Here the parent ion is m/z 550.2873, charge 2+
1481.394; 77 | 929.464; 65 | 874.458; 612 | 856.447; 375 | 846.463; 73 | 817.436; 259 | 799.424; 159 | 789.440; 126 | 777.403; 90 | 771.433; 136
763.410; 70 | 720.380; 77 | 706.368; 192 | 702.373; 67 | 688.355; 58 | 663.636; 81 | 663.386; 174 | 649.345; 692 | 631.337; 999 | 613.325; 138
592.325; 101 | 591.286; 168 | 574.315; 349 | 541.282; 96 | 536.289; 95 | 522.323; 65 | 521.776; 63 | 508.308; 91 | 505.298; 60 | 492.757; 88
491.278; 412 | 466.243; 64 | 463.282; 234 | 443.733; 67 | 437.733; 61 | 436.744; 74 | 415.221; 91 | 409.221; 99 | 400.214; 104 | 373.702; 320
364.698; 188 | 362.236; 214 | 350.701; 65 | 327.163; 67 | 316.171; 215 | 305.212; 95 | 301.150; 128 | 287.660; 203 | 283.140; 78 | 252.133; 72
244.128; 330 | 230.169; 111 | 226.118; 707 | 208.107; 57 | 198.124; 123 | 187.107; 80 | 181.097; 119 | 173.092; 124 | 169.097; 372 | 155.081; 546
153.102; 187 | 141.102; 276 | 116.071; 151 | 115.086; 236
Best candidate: (tmtpro)-GDAGPPGPAG
Probability correct: 65%
Competing matches: nothing close
Fragment annotation:
- 244.13: y3
- 301.15: y4
- 362.24: b1
- 702.37: b5
- 799.42: b6
- 856.45: b7
- 226.12: y3-H2O
- 283.14: y4-H2O
- 771.43: a6
- 541.28: p-H2O 2+
- 305.21: cleaved tag

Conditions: Organism of origin: Homo sapiens. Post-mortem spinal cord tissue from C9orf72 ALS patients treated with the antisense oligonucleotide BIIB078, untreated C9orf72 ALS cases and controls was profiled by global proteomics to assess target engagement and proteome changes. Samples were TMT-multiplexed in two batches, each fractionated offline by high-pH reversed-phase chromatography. The sample: run type: fraction series; material: spinal cord tissue; extract: high-pH reversed-phase peptide fraction; fraction: 62. Protein digestion was performed with trypsin. The mass spectrometer used was Orbitrap Astral, with HCD as the fragmentation method.